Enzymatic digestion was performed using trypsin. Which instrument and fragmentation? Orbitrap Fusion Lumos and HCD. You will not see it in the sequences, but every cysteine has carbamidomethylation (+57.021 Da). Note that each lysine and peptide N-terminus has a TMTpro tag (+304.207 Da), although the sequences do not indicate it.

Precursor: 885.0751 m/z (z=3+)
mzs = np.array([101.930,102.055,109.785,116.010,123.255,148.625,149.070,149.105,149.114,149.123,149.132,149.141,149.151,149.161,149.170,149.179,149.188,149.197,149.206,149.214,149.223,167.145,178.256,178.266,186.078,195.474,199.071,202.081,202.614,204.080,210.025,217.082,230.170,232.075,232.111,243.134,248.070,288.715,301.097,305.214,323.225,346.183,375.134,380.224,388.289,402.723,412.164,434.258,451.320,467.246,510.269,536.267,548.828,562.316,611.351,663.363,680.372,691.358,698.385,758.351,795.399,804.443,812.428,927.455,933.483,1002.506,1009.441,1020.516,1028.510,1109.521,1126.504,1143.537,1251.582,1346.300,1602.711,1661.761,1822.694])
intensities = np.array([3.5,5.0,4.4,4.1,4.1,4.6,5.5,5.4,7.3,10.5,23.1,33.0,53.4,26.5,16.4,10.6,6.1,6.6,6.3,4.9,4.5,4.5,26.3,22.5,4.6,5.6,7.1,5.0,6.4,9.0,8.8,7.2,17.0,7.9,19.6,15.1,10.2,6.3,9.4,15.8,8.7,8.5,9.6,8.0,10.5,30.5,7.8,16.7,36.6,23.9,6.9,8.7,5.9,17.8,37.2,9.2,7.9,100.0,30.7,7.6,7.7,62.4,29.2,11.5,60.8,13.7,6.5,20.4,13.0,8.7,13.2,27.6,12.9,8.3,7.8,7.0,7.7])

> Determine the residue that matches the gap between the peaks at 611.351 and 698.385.
Measured gap 87.034 versus residue mass 87.032: a match to serine (S).

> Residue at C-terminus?
That is lysine (K).

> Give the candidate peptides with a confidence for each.
1. EQELESCACVDTDNSCK [0.99]

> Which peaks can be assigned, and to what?
451.320 (y1 +K) | 611.351 (y2 +C) | 698.385 (y3 +S) | 812.428 (y4 +N) | 927.455 (y5 +D) | 1028.510 (y6 +T) | 1143.537 (y7 +D) | 434.258 (b1 +E) | 562.316 (b2 +Q) | 691.358 (b3 +E) | 804.443 (b4 +L) | 933.483 (b5 +E) | 1020.516 (b6 +S) | 1251.582 (b8 +CA) | 680.372 (y3-H2O) | 795.399 (y4-NH3) | 1126.504 (y7-NH3) | 1002.506 (b6-H2O) | 663.363 (a3) | 199.071 (internal-ES-H2O) | 202.081 (internal-NS) | 204.080 (internal-CA-CO) | 217.082 (internal-ES) | 232.075 (internal-CA) | 243.134 (internal-EL) | 248.070 (internal-SC) | 375.134 (internal-CVD) | 102.055 (imm(E)) | 305.214 (cleaved tag)